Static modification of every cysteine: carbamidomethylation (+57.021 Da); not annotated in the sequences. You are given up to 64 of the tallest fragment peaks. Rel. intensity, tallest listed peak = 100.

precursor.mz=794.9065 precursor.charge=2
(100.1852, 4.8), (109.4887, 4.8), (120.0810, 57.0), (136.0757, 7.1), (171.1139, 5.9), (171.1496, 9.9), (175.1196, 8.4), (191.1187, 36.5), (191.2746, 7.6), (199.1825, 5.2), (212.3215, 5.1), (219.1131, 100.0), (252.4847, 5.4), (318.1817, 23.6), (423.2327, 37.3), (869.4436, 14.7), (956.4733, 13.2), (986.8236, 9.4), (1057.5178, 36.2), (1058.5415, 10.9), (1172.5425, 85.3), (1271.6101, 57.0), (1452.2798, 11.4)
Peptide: FAVVDTSAIFDTFR
P(correct): 99%
PTMs: none | Elemental formula: C74H109N17O22 | Precursor mass error: +3.2 ppm | Matched intensity: 84% | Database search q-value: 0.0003 | Source protein: Outer membrane protein (TPE_0345, S6A2N8) | Protein positions: 27-40 | Measured neutral mass: 1587.798 Da
Fragment ions: 120.0810: immonium F, 175.1196: y(1), 191.1187: a(2), 219.1131: b(2), 318.1817: b(3), 423.2327: y(3), 869.4436: y(7), 956.4733: y(8), 1057.5178: y(9), 1172.5425: y(10), 1271.6101: y(11)

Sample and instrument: The sample: organism: Treponema pedis; material: cell pellet. Protease: trypsin. MS/MS acquired on Q Exactive.